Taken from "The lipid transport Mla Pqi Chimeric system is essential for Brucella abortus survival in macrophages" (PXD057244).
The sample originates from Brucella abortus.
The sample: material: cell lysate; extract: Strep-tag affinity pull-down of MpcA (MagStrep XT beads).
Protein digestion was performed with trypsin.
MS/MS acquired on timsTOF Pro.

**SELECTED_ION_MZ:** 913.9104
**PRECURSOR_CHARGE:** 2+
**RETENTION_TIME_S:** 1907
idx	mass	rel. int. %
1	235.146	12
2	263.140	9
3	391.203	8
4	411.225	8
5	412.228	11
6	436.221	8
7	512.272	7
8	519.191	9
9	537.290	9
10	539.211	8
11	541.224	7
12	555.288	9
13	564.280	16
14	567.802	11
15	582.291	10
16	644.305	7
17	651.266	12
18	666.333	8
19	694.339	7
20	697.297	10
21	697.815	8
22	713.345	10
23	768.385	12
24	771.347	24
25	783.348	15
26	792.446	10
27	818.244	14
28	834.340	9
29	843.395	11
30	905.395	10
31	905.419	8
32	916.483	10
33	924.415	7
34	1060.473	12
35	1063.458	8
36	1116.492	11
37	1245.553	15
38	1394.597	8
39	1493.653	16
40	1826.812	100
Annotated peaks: 235.146 is a2, 263.140 is b2, 411.225 is y3, 512.272 is y4, 564.280 is b5-H2O, 582.291 is b5, 843.395 is y7, 905.395 is p-NH3 2+, 1116.492 is y10, 1493.653 is y13, 1826.812 is p
ID: YVATFEGSEAEMTYTK
Posterior probability: 90%
Modifications: none; Intensity explained: 42%; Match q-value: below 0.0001; Source protein: N-acetyltransferase domain-containing protein (BruAb1_1581, Q57BS8); Observed mass: 1825.806 Da